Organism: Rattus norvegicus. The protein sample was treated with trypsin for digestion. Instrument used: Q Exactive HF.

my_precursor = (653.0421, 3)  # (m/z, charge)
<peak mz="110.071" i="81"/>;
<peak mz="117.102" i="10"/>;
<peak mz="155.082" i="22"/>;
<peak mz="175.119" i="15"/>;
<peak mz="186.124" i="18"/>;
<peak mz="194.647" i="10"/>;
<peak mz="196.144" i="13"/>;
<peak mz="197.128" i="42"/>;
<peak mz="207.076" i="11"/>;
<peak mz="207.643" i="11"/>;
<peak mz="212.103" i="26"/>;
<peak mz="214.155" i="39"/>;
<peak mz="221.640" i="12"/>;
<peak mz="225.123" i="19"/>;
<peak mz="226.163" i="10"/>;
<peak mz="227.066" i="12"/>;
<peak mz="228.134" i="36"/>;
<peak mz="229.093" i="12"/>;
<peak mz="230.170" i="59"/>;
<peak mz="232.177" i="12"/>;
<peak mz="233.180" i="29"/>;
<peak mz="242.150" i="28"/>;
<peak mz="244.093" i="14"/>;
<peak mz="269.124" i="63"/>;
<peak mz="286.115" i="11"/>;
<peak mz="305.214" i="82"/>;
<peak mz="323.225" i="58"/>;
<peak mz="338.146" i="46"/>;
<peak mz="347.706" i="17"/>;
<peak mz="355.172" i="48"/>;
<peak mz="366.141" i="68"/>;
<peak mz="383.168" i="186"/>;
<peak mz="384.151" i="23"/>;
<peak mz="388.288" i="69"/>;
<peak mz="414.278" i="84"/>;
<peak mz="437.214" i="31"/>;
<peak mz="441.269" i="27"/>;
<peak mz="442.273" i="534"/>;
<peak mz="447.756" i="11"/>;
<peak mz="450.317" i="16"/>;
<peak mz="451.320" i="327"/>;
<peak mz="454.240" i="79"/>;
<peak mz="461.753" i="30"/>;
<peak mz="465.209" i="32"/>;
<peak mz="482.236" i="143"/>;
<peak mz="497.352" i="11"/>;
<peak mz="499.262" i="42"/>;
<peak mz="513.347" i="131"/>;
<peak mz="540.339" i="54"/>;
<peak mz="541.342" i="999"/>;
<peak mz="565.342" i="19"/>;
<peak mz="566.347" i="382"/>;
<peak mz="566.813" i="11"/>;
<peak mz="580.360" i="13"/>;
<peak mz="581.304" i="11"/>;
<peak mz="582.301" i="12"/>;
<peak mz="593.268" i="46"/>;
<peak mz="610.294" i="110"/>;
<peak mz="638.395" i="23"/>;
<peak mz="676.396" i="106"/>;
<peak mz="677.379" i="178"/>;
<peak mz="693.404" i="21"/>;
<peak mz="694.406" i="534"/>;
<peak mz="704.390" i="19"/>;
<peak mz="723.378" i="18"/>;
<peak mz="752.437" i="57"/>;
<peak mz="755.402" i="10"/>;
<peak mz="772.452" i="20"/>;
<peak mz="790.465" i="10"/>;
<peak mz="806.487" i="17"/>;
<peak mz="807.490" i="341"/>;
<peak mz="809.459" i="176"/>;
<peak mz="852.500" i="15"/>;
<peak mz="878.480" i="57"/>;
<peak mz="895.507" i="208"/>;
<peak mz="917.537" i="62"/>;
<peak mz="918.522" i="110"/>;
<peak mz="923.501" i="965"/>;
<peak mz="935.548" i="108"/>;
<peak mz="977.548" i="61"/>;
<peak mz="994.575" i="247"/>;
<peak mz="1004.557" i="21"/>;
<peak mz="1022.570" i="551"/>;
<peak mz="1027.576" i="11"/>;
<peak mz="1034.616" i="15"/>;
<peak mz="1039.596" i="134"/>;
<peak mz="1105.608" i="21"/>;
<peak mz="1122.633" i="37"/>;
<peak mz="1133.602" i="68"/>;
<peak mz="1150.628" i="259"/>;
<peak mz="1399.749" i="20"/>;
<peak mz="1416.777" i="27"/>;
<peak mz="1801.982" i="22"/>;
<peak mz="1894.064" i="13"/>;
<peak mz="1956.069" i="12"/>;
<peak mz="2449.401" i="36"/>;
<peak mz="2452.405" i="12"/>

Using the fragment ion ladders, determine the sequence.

From precursor m/z 653.0421 and charge 3+, the neutral mass comes to 1956.104 Da.

y ladder from the C-terminus, baseline water + proton = 19.018:
y1 451.320: +432.302 = K(+304.21)
y2 566.347: +115.027 = tentatively D
y3 694.406: +128.059 = Q
y4 807.490: +113.084 = L/I
y5 935.548: +128.058 = Q
y6 1034.616: +99.068 = V
y(n) 1416.777: +382.161 = an unassigned stretch
Delta mass, final y ion to intact peptide (MH+): 540.33 = perhaps H + V, after taking off the terminal +304.21 (order unknown)

b series, read from the N-terminus, beginning at a proton (1.007):
b1 442.273: +441.266 = H with the terminal +304.21
b2 541.342: +99.069 = V
b3 638.395: +97.053 = P
b(n) 752.437: +114.042 = tentatively N, or G + G
b(n) 809.459: +57.022 = G
b(n) 923.501: +114.042 = N
b(n) 1022.570: +99.069 = V
b(n) 1150.628: +128.058 = Q

These singly charged ions give only part of the sequence: (+304.21)-HVP{114.042}GNVQLQ{115.027}K(+304.21). Any L could be I.

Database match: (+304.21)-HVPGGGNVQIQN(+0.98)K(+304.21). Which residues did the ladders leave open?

The gap of 114.042 is GG, calculated 114.043.
The gap of 115.027 is N(+0.98), calculated 115.027.
Its calculated mass is 1956.104 Da, and the precursor gives 1956.104.

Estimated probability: 99%
Interpreted peaks: 451.32 = y1, 226.16 = y1 2+, 566.35 = y2, 694.41 = y3, 347.71 = y3 2+, 807.49 = y4, 935.55 = y5, 1034.62 = y6, 1416.78 = y11, 442.27 = b1, 221.64 = b1 2+, 541.34 = b2, 638.40 = b3, 752.44 = b5, 809.46 = b6, 923.50 = b7, 1022.57 = b8, 1150.63 = b9, 676.40 = y3-H2O, 677.38 = y3-NH3, 790.47 = y4-NH3, 918.52 = y5-NH3, 1399.75 = y11-NH3, 1004.56 = b8-H2O, 1133.60 = b9-NH3, 566.81 = b9-H2O 2+, 414.28 = a1, 513.35 = a2, 895.51 = a7, 994.58 = a8, 1122.63 = a9, 155.08 = internal PG, 197.13 = internal VP, 212.10 = internal PGG, 214.16 = internal QI-CO, 228.13 = internal VQ, 229.09 = internal GGN, 242.15 = internal QI, 244.09 = internal QN(+0.98), 269.12 = internal PGGG, 286.12 = internal GGGN, 383.17 = internal PGGGN, 482.24 = internal PGGGNV, 110.07 = Imm-H, 305.21 = whole tag